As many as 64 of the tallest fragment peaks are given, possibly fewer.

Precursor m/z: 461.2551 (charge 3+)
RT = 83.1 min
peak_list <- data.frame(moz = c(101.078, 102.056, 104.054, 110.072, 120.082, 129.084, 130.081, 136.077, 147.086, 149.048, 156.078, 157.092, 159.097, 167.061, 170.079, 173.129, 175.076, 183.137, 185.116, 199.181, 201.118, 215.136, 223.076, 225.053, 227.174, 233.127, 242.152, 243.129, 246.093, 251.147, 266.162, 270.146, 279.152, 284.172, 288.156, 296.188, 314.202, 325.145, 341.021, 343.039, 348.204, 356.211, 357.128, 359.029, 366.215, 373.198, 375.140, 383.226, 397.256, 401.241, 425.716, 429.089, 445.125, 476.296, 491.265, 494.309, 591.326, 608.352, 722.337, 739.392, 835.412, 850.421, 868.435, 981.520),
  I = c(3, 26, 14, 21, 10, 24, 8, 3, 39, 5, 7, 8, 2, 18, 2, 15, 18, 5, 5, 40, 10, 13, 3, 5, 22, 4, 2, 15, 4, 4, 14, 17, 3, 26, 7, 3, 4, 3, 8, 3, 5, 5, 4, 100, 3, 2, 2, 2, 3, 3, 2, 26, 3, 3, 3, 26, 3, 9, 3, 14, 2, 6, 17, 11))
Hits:
- SSLLLEMNPIHK - 99%
PTMs: none
Precursor mass error: -0.0 ppm
Share of listed intensity explained: 33%
Bond coverage: 8 of 11
Order not fixed by the main ion series: S1-L3, H11-K12
Marked peaks: immonium E (102.056); immonium M (104.054); immonium H (110.072); y2-H2O (266.162); b3-H2O (270.146); y2 (284.172); b3 (288.156); internal-PIH (348.204); b4-H2O (383.226); y3 (397.256); b4 (401.241); y7-H2O++ (425.716); y4-H2O (476.296); y8++ (491.265); y4 (494.309); y5-NH3 (591.326); y5 (608.352); y6 (739.392); y7-H2O (850.421); y7 (868.435); y8 (981.520)

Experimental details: Sample from Solanum tuberosum. Digest: trypsin. Recorded on Q Exactive.